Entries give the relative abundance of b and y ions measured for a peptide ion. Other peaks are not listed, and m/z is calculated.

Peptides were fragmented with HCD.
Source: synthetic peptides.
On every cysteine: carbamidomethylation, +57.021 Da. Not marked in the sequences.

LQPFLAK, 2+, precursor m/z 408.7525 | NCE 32
1. {575.355, 999} y5
2. {147.113, 445} y1
3. {242.150, 239} b2
4. {218.150, 226} y2
5. {331.234, 220} y3
6. {478.302, 177} y4

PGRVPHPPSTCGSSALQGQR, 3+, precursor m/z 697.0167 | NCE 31
1. {723.344, 999} y14²⁺
2. {644.363, 709} b6
3. {1348.627, 113} y13
4. {371.211, 88} b7²⁺
5. {903.464, 85} y9
6. {1063.495, 85} y10
7. {322.685, 84} b6²⁺
8. {674.817, 83} y13²⁺
9. {1164.543, 61} y11
10. {759.411, 54} y7
11. {1251.575, 52} y12
12. {463.254, 41} b9²⁺
13. {744.854, 39} b15²⁺
14. {601.342, 38} y5
15. {665.820, 34} b13²⁺
16. {846.443, 31} y8
17. {801.396, 31} b16²⁺
18. {311.183, 29} b3

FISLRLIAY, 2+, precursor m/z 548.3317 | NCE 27
1. {835.504, 999} y7
2. {843.545, 305} b7
3. {253.118, 241} y2
4. {914.582, 230} b8
5. {182.081, 226} y1
6. {261.160, 216} b2
7. {730.461, 70} b6
8. {948.588, 47} y8
9. {748.472, 41} y6
10. {635.388, 32} y5
11. {457.795, 30} b8²⁺
12. {617.377, 24} b5
13. {348.192, 22} b3
14. {365.734, 22} b6²⁺
15. {422.276, 17} b7²⁺
16. {366.202, 8} y3
17. {474.797, 6} y8²⁺
18. {479.286, 5} y4
19. {418.255, 4} y7²⁺
20. {309.192, 3} b5²⁺

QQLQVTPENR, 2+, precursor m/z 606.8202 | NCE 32
1. {616.305, 999} y5
2. {515.257, 916} y4
3. {715.373, 754} y6
4. {956.516, 619} y8
5. {843.432, 538} y7
6. {289.162, 332} y2
7. {257.124, 295} b2
8. {370.208, 270} b3
9. {175.119, 106} y1
10. {418.204, 33} y3
11. {1084.575, 18} y9
12. {308.656, 15} y5²⁺
13. {597.336, 13} b5
14. {422.220, 10} y7²⁺
15. {478.762, 9} y8²⁺
16. {1038.521, 3} b9
17. {542.791, 3} y9²⁺

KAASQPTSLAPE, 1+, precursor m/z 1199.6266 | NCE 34
1. {955.521, 999} b10
2. {884.484, 565} b9
3. {486.267, 554} b5
4. {714.367, 232} y7
5. {245.113, 220} y2
6. {771.400, 192} b8
7. {684.367, 165} b7
8. {271.176, 113} b3
9. {583.320, 62} b6
10. {358.208, 56} b4
11. {316.150, 46} y3
12. {842.425, 41} y8
13. {200.139, 20} b2
14. {1052.573, 13} b11

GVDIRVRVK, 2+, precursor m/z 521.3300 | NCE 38
1. {385.772, 999} y6²⁺
2. {157.097, 124} b2
3. {147.113, 110} y1
4. {272.124, 103} b3
5. {398.743, 101} b7²⁺
6. {501.351, 86} y4
7. {443.285, 32} y7²⁺
8. {402.282, 31} y3
9. {541.309, 27} b5
10. {246.181, 26} y2
11. {329.230, 17} y5²⁺

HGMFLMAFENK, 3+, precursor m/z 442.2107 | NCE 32
1. {473.197, 999} b4
2. {586.281, 967} b5
3. {608.304, 750} y5
4. {261.156, 523} y2
5. {537.267, 495} y4
6. {326.128, 464} b3
7. {147.113, 415} y1
8. {739.344, 317} y6
9. {195.088, 220} b2
10. {390.198, 185} y3
11. {717.321, 157} b6
12. {788.358, 50} b7
13. {269.137, 35} y4²⁺
14. {370.176, 33} y6²⁺

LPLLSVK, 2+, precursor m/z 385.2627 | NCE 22
1. {328.721, 999} y6²⁺
2. {656.434, 393} y6
3. {559.381, 189} y5
4. {211.144, 73} b2
5. {446.297, 59} y4
6. {333.213, 25} y3
7. {147.113, 19} y1
8. {324.228, 18} b3
9. {280.194, 6} y5²⁺
10. {246.181, 5} y2
11. {437.312, 5} b4
12. {524.344, 3} b5
13. {623.413, 2} b6